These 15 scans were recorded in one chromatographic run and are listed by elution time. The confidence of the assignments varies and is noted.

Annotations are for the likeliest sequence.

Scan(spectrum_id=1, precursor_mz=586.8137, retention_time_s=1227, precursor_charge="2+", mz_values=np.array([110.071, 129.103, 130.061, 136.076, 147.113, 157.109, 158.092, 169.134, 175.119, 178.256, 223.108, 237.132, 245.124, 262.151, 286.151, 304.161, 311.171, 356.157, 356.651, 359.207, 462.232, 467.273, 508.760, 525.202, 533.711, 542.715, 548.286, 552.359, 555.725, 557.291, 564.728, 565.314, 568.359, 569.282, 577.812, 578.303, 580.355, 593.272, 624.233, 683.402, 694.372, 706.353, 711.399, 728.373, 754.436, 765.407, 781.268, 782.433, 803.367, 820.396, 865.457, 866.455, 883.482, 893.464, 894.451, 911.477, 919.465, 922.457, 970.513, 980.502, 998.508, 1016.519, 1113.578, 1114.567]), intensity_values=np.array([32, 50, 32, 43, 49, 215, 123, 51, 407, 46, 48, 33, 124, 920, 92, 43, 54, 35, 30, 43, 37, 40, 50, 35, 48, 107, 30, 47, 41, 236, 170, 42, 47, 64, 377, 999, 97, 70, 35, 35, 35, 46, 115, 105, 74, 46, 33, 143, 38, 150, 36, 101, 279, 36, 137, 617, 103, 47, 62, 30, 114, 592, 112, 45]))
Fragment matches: y1 +R (175.119); y2 +S (262.151); y4 +AE (462.232); y5 +M (593.272); y6 +L (706.353); y7 +N (820.396); y8 +V (919.465); y9 +P (1016.519); y9 2+ (508.760); b4 (467.273); b5 +L (580.355); b6 +M (711.399); b7 +A (782.433); b8 +E (911.477); b9 +S (998.508); y1-H2O (157.109); y1-NH3 (158.092); y2-NH3 (245.124); y7-NH3 (803.367); b2-NH3 (237.132); b6-NH3 (694.372); b7-NH3 (765.407); b8-H2O (893.464); b8-NH3 (894.451); b9-H2O (980.502); a5 (552.359); a6 (683.402); a7 (754.436); a8 (883.482); a9 (970.513); parent-H2O 2+ (577.812); parent-NH3 2+ (578.303); internal PVN (311.171)
Peptide candidates: {"RPVNLMAESR": "confident"}
Mass error: -0.3 ppm
Matched intensity: 76%
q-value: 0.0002
Termini: one end was not made by the enzyme
Order not fixed by the main ion series: none

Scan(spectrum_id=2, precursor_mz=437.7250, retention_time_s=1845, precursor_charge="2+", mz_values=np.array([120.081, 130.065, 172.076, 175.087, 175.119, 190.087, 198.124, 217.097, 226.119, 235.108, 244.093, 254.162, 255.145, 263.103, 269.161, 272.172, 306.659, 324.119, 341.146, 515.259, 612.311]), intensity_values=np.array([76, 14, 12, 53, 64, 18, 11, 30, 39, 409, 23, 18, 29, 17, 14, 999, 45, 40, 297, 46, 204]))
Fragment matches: immonium F (120.081)
Peptide candidates: {"LGFTAASAH": "possible"}

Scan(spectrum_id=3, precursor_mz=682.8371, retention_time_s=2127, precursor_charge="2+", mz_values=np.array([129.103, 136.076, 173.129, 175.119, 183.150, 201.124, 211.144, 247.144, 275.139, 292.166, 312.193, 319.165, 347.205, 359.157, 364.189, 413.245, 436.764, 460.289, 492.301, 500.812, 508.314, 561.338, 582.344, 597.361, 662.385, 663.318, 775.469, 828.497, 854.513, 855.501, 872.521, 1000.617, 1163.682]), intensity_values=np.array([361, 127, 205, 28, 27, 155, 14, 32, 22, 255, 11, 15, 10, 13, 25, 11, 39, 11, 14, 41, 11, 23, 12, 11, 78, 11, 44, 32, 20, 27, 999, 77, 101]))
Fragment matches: y6 (663.318); b4 (359.157)
Peptide candidates: {"TGEAVIMPANQPH": "possible"}

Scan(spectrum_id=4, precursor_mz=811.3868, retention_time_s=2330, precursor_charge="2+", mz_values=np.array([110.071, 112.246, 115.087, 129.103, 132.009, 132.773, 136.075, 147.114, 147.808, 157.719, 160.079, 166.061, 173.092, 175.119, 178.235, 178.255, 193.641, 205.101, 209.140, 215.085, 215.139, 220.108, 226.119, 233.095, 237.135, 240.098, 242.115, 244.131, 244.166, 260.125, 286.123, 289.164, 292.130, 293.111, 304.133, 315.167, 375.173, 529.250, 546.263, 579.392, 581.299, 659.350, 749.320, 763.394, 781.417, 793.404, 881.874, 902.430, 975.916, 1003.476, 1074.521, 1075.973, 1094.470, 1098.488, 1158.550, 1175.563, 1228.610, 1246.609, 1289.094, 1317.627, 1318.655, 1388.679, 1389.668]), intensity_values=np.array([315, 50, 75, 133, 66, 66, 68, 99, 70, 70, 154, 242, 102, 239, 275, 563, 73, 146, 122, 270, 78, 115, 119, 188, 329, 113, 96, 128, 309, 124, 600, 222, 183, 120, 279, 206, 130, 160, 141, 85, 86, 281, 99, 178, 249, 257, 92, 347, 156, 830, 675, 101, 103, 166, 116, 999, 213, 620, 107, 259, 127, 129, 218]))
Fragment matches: y1 +R (175.119); y2 +N (289.164); y4 +QE (546.263); y5 +L (659.350); y7 +NE (902.430); y8 +T (1003.476); y9 +A (1074.521); y10 +T (1175.563); y11 +A (1246.609); y12 +A (1317.627); y13 +A (1388.679); b2 +MT (233.095); b3 +A (304.133); b4 +A (375.173); y10-NH3 (1158.550); y11-H2O (1228.610); b2-H2O (215.085); b3-H2O (286.123); b6-H2O (529.250); a2 (205.101); internal TA (173.092); internal TAA-H2O (226.119); internal TAA (244.131); internal TAAA (315.167)
Peptide candidates: {"MTAAATATNELQENR picked at isotope +1": "confident"}
Matched intensity: 56%
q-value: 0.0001
Order not fixed by the main ion series: M1-T2, N9-E10, Q12-E13

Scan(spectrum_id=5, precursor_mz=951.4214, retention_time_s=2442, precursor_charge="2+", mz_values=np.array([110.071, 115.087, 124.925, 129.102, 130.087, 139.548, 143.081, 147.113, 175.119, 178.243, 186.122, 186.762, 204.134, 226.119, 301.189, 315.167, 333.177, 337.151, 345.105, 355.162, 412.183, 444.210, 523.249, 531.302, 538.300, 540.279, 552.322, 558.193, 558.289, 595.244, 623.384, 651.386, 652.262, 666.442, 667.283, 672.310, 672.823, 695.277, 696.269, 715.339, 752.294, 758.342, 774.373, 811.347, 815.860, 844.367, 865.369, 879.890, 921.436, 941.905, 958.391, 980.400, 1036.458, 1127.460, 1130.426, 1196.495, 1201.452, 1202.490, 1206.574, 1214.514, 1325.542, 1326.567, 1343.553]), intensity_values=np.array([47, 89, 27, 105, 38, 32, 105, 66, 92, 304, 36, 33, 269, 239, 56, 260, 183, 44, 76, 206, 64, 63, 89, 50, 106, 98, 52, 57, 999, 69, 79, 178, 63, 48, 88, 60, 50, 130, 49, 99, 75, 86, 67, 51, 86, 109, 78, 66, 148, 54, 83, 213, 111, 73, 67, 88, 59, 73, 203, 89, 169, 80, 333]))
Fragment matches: y1 +K (147.113); y2 +G (204.134); y3 +E (333.177); y5 +PQ (558.289); y7 +SE (774.373); y8 +F (921.436); y9 +D (1036.458); y11 +GL (1206.574); y12 2+ +H (672.310); y14 2+ +GD (758.342); y15 2+ +D (815.860); y16 2+ +G (844.367); y17 2+ +A (879.890); b2 +AA (143.081); b8 (695.277); b9 +G (752.294); b10 +L (865.369); b11 +D (980.400); b12 +F (1127.460); b13 +S (1214.514); b14 +E (1343.553); y1-H2O (129.102); y1-NH3 (130.087); y3-H2O (315.167); y4-NH3 (444.210); y5-H2O (540.279); b13-H2O (1196.495); b14-H2O (1325.542); a2 (115.087); a3 (186.122); a8 (667.283); parent-H2O 2+ (941.905); internal PQ (226.119); internal EPQ-H2O (337.151); internal GDGD (345.105); internal EPQ (355.162); internal PQEG (412.183); immonium H (110.071)
Peptide candidates: {"AAAGDGDHGLDFSEPQEGK picked at isotope +1": "confident"}
Matched intensity: 73%
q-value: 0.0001
Order not fixed by the main ion series: G6-D7, P15-Q16

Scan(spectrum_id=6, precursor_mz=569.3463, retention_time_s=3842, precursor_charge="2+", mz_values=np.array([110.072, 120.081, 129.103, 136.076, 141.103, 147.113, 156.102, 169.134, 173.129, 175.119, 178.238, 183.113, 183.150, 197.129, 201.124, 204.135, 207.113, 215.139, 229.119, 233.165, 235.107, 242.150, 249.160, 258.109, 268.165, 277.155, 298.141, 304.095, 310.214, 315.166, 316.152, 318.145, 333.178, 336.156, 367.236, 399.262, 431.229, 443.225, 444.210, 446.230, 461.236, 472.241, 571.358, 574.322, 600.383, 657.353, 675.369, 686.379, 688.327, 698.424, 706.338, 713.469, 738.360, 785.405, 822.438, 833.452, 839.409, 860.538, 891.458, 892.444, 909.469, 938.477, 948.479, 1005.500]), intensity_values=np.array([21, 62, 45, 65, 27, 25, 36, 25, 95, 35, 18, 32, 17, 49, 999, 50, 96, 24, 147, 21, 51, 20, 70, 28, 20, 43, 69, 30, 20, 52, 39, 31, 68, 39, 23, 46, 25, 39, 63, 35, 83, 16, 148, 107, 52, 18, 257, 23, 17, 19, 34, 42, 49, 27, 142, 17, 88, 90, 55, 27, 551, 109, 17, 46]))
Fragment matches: y1 +K (147.113); y5 (600.383); y6 +L (713.469); y7 +F (860.538); b2 +YL (277.155); y1-H2O (129.103); a2 (249.160); immonium F (120.081); immonium Y (136.076)
Peptide candidates: {"YLFLSLRPK picked at isotope +1": "possible"}

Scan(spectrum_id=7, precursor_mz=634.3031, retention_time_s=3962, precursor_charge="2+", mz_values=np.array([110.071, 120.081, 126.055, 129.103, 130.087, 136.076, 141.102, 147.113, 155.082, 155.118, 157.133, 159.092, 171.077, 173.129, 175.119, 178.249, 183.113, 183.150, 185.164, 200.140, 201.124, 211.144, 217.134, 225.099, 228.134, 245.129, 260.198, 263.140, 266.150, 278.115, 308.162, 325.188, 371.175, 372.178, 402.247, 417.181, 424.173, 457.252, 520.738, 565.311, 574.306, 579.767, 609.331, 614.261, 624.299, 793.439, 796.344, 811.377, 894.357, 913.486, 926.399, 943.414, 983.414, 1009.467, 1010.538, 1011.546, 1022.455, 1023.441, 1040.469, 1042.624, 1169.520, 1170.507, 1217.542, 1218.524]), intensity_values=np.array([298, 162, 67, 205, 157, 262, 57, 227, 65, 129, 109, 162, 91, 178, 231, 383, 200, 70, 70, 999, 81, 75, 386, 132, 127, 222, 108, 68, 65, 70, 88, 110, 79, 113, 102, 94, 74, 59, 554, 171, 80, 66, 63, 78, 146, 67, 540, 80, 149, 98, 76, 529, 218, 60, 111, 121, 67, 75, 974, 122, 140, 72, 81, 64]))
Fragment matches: y1 +K (147.113); y5 (624.299); y7 +GD (796.344); y8 +F (943.414); y9 +P (1040.469); y9 2+ (520.738); b2 +NL (228.134); b3 +P (325.188); y1-H2O (129.103); y1-NH3 (130.087); y9-H2O (1022.455); y9-NH3 (1023.441); b3-NH3 (308.162); a2 (200.140); internal LP-CO (183.150); internal LP (211.144); internal PF-CO (217.134); internal PF (245.129); immonium F (120.081)
Peptide candidates: {"NLPFGDNTFDK": "confident"}
Mass error: +2.8 ppm
Matched intensity: 52%
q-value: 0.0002
Termini: one end was not made by the enzyme
Order not fixed by the main ion series: N1-L2, G5-D6, N7-D10

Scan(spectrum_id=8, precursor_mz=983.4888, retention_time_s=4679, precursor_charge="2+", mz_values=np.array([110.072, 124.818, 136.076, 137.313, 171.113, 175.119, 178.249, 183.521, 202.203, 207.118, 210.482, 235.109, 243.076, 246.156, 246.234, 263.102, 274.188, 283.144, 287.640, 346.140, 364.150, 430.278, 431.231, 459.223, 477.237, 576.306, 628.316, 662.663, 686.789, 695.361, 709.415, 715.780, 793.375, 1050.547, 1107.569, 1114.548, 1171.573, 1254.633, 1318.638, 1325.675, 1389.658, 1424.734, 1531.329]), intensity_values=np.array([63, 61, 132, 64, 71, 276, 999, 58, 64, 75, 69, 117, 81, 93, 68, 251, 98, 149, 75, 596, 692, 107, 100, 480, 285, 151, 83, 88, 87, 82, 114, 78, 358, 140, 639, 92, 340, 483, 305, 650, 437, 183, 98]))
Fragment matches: y1 +R (175.119); y2 +A (246.156); y4 +AL (430.278); y7 +HAA (709.415); y12 (1114.548); y13 +G (1171.573); y14 +F (1318.638); y15 +A (1389.658); b2 +DF (263.102); b3 +T (364.150); b4 +L (477.237); b5 +V (576.306); y12-CH4SO (1050.547); y13-CH4SO (1107.569); y14-CH4SO (1254.633); y15-CH4SO (1325.675); b3-H2O (346.140); b4-H2O (459.223); a2 (235.109); internal VA (171.113); immonium H (110.072)
Peptide candidates: {"DFTLVAFGGGGSM(+15.99)HAAALAR picked at isotope +1": "confident"}
Matched intensity: 67%
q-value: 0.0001
Order not fixed by the main ion series: D1-F2, G9-M13, H14-A16, A17-L18

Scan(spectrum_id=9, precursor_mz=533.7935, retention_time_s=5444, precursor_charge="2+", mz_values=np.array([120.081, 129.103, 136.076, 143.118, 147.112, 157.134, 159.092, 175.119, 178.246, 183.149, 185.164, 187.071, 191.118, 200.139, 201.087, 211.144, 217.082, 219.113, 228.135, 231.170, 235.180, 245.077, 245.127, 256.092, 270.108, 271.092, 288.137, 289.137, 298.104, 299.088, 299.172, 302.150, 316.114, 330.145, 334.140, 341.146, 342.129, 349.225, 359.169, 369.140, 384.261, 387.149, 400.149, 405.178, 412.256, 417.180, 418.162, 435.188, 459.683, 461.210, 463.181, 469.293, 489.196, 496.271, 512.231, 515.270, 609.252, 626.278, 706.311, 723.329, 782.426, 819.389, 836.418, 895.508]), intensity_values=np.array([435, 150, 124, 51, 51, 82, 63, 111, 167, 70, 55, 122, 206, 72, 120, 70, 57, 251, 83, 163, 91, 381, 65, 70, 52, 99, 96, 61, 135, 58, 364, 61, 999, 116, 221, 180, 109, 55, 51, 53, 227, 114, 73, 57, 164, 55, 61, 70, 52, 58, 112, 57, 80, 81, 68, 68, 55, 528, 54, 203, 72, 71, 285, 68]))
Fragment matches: y2 +LV (231.170); b5 (512.231); b6 +N (626.278); b7 +P (723.329); b8 +L (836.418); b6-NH3 (609.252); b7-NH3 (706.311); b8-NH3 (819.389); a2 (143.118)
Peptide candidates: {"LGDPENPLLV": "likely"}

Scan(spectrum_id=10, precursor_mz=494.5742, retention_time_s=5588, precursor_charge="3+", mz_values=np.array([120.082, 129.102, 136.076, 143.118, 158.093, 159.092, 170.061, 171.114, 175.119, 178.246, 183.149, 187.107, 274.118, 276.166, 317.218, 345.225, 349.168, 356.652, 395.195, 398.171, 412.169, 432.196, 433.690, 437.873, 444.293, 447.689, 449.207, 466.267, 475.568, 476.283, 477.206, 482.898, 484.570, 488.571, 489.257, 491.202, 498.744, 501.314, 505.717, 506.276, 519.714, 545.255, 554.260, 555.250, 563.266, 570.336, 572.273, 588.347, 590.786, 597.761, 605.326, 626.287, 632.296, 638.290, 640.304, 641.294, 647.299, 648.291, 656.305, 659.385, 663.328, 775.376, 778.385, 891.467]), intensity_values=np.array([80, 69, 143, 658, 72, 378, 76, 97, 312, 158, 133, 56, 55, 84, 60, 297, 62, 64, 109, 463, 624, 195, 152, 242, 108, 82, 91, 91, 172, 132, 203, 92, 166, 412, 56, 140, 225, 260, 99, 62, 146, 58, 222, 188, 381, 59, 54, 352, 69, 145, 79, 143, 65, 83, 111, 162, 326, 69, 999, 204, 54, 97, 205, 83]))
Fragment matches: y1 +R (175.119); y3 +GL (345.225); y4 +V (444.293); y5 +G (501.314); y6 +S (588.347); y7 +A (659.385); y9 2+ +AE(+37.95) (449.207); y10 2+ +V (498.744); y11 2+ +E (563.266); y12 2+ +W (656.305); y12 3+ (437.873); y13 3+ +L (475.568); b2 +GL (171.114); y1-NH3 (158.093); y6-H2O (570.336); y11-H2O 2+ (554.260); y12-H2O 2+ (647.299); a2 (143.118); parent-H2O 3+ (488.571); immonium W (159.092)
Peptide candidates: {"GLWEVAEASGVGLR plus a calcium ion in place of two protons (+37.947 Da), site not determined": "probable"}

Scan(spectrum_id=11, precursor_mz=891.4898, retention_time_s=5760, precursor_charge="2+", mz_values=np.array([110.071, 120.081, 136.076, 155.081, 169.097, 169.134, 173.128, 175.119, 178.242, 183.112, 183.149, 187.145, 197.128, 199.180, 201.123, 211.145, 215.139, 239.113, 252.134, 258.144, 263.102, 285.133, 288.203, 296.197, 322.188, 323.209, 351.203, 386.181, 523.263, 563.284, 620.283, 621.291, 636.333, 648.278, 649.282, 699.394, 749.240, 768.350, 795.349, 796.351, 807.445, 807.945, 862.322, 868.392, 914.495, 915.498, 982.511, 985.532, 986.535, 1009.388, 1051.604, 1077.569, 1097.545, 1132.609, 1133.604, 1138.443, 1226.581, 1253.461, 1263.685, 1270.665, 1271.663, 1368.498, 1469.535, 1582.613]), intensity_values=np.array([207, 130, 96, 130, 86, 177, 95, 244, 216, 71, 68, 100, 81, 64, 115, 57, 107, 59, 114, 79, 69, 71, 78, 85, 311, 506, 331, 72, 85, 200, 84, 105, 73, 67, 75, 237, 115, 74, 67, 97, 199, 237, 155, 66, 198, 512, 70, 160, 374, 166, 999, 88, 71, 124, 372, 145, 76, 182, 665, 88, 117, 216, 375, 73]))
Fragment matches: y1 +R (175.119); y6 (699.394); y10 (1051.604); y12 +PD (1263.685); y16 2+ (807.445); b2 +PA (169.097); internal PGP (252.134); internal PGPV (351.203); internal PGPVPD (563.284); y16 2+ 13C (807.945)
Peptide candidates: {"PAPGPVPDPAAIPGLAWR": "likely"}

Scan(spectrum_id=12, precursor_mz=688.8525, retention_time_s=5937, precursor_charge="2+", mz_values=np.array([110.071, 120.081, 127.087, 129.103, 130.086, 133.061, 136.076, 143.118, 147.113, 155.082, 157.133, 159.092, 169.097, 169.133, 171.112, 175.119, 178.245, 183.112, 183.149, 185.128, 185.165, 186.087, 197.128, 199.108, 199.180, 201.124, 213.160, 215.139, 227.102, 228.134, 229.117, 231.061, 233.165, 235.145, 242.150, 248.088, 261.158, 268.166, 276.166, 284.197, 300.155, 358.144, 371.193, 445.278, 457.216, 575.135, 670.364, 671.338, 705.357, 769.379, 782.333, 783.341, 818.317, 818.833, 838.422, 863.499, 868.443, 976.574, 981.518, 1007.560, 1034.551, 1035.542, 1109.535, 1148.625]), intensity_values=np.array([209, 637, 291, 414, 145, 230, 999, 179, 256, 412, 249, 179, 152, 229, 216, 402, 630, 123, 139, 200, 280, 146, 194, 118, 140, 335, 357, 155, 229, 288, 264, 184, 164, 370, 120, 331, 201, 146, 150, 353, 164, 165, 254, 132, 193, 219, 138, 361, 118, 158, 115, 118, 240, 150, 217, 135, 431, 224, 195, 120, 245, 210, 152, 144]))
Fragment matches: y1 +N (133.061); y2 +D (248.088); b2 +VL (213.160); b3 +A (284.197); y2-NH3 (231.061); a2 (185.165); immonium F (120.081)
Peptide candidates: {"VLAQPEMVFIDN picked at isotope +1": "possible", "GPLFQETFFYK": "unlikely"}
Another sequence also explains some of the peaks.

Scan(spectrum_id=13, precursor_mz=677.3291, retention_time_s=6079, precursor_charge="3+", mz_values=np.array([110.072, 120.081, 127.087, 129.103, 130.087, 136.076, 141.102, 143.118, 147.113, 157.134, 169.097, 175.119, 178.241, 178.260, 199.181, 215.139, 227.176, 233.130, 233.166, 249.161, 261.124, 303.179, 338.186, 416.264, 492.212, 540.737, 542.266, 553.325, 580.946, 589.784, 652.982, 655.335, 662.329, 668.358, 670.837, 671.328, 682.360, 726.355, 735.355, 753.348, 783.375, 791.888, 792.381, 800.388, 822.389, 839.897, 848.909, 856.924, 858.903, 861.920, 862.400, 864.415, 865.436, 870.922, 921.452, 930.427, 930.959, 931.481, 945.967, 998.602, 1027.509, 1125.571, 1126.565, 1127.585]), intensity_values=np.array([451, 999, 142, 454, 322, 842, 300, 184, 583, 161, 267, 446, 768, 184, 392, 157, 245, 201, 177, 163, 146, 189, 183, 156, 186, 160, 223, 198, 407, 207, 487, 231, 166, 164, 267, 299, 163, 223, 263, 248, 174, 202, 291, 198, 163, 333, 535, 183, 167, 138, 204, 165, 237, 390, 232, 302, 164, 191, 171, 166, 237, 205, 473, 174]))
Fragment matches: y1 +R (175.119); y3 +GA (303.179); y7 (753.348); y16 2+ (822.389); y17 2+ +P (870.922); y17 3+ (580.946); y17-H2O 2+ (861.920); y17-NH3 2+ (862.400); parent-H2O 3+ (671.328); immonium F (120.081); immonium Y (136.076)
Peptide candidates: {"AAFPAVELVAGNVATYDGAR, carrying a potassium ion in place of a proton (+37.956 Da) at an undetermined site": "unlikely"}

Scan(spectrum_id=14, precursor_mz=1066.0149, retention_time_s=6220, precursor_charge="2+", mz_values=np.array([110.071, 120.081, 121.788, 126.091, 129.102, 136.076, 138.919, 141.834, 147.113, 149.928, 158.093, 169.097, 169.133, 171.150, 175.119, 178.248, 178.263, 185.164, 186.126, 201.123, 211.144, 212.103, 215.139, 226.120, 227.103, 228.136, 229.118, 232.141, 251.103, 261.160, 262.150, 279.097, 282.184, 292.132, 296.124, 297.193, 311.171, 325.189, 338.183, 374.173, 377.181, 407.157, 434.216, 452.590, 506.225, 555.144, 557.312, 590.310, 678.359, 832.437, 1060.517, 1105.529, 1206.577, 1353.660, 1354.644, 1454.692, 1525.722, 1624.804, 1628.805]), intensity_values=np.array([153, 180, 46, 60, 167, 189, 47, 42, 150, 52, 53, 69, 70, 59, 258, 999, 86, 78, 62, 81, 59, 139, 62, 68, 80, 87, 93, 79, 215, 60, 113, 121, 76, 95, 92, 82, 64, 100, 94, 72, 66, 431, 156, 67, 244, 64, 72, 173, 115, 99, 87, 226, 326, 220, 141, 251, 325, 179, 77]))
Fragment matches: y1 +R (175.119); y3 +VC(+57.02) (434.216); y5 +GV (590.310); y7 +LE (832.437); y10 +GSE (1105.529); y11 +T (1206.577); y12 +F (1353.660); y13 +T (1454.692); y14 +A (1525.722); y15 +V (1624.804); b2 +DY (279.097); b3 +Q (407.157); b4 +V (506.225); y1-NH3 (158.093); a2 (251.103); internal QV (228.136); internal YQ (292.132); immonium F (120.081); immonium Y (136.076)
Peptide candidates: {"DYQVVATFTGSELEGVVC(+57.02)R picked at isotope +1": "confident"}
Matched intensity: 47%
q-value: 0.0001
Order not fixed by the main ion series: D1-Y2, G10-E12, L13-E14, G15-V16, V17-C18

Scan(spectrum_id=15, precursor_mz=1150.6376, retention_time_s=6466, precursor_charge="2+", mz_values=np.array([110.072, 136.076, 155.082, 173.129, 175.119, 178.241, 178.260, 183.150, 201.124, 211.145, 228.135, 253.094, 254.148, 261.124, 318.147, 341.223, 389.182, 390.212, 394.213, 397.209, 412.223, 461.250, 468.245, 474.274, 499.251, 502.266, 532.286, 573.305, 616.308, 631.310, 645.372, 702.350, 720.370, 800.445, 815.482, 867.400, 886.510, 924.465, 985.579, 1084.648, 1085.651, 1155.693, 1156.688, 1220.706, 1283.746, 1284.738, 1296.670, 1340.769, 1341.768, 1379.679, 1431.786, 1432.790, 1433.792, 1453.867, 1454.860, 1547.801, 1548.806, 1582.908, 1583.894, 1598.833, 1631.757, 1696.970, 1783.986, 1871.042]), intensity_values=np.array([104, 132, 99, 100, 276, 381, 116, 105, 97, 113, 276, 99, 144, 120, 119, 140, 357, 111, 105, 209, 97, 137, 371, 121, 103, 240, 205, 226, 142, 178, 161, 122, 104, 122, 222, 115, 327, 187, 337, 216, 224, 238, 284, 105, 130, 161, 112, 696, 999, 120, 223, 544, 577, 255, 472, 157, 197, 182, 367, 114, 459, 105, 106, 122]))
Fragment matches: y1 +R (175.119); y3 +TN (390.212); y4 +A (461.250); y5 +A (532.286); y6 +L (645.372); y8 +GL (815.482); y9 +A (886.510); y10 +V (985.579); y11 +V (1084.648); y12 +A (1155.693); y13 +Q (1283.746); y14 +G (1340.769); y15 +I (1453.867); y16 +E (1582.908); b2 +SI (201.124); b5-H2O (412.223); b6-H2O (499.251); b14-H2O (1296.670); a2 (173.129); internal VAG (228.135); internal AVVA (341.223); y11 13C (1085.651); y12 13C (1156.688); y14 13C (1341.768); y15 13C (1454.860)
Peptide candidates: {"SIGTASSLEIGQAVVAGLLAATNR picked at isotope +1": "likely", "SIGTASSLEIGQ(+0.98)AVVAGLLAATNR": "unlikely"}
The 1 Da shift has two readings: isotope or deamidation.

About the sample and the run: Sample: Moorella thermoacetica ATCC 39073. The sample: strain: ATCC 39073. Digestion: trypsin. Fragmentation was carried out by HCD, with Orbitrap Fusion Lumos as the instrument.